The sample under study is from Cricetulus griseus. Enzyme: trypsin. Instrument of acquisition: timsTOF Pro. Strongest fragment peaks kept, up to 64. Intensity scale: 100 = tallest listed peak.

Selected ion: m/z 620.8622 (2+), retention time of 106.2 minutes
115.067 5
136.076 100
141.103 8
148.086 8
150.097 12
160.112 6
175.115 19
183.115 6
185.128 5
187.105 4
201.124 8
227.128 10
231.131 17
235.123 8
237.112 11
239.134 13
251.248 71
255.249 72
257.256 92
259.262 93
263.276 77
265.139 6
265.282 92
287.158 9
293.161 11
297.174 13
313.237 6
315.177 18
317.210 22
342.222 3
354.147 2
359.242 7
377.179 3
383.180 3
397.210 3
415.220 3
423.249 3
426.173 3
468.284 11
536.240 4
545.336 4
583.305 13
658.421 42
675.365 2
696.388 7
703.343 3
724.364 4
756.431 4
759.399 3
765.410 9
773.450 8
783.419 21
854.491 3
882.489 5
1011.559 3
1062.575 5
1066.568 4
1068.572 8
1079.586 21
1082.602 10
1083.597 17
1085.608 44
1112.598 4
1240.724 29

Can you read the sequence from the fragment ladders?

Converting the precursor at m/z 620.8622 (2+) to neutral mass gives 1239.710 Da.

The y series is read from the C-terminus and starts from water plus a proton (19.018):
y? 359.242: +340.224 = unidentified residues
y? 545.336: +186.094 = a gap that may be W, or S + V (this step gives no order)
y? 658.421: +113.085 = L/I
y? 773.450: +115.029 = D
From the end of the y ladder to the whole peptide (MH+): 467.27 = Y with the terminal +304.21

With a proton (1.007) as the starting point, the b ladder from the N-terminus reads:
b2 583.305: +582.298 = a gap that may be D + Y, or F + M, or M + M(+15.99), after taking off the terminal +304.21 (this step gives no order)
b3 696.388: +113.083 = L/I
b4 783.419: +87.031 = S
b5 882.489: +99.070 = V
Whole peptide (MH+, less water) minus the last b ion: 340.22 = unidentified residues

Combined: (tmtpro)-YDLSV<340.224>. These steps give only the mass of each gap. Mass does not tell L from I, so L stands for either.

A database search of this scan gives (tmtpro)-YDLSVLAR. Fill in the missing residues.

The gap of 340.224 is LAR, calculated 340.222.
Total: 1239.715 Da calculated, 1239.710 Da from the precursor.

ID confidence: 0.99
Annotated peaks: 136.08 = Imm-Y | 359.24 = y3 | 415.22 = int. DLSV | 545.34 = y5 | 583.31 = b2 | 658.42 = y6 | 696.39 = b3 | 756.43 = y7-NH3 | 765.41 = b4-H2O | 773.45 = y7 | 783.42 = b4 | 854.49 = a5 | 882.49 = b5 | 1240.72 = precursor